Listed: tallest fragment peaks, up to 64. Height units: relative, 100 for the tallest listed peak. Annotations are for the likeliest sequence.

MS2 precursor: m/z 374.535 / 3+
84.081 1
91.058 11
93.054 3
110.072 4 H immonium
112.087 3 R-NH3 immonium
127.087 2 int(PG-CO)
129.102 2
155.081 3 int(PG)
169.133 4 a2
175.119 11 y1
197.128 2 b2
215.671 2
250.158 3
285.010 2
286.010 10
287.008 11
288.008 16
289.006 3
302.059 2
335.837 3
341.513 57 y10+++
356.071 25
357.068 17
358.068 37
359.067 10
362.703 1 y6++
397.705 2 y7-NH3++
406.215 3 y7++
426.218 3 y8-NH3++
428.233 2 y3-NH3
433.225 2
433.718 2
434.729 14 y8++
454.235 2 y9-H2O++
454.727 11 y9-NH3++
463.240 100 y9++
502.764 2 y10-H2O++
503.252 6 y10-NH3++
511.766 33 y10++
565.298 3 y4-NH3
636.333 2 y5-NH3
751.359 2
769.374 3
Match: VPGGSAAHNRR (99%)
PTMs: none; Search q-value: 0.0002; Protein: Aspartate--tRNA(Asp/Asn) ligase (aspS, Q0RRF5); Position in protein: 341-351; Species: Frankia alni; Precursor neutral mass: 1120.583 Da; Stretches of unproven order: A6-R10

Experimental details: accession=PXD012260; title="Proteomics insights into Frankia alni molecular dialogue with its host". The sample material stems from Frankia alni ACN14a. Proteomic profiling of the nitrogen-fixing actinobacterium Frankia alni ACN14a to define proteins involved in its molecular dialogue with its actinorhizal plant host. Sample conditions: strain: ACN14a. The peptides come from proteins digested with trypsin. Measurements were performed with Q Exactive as the instrument.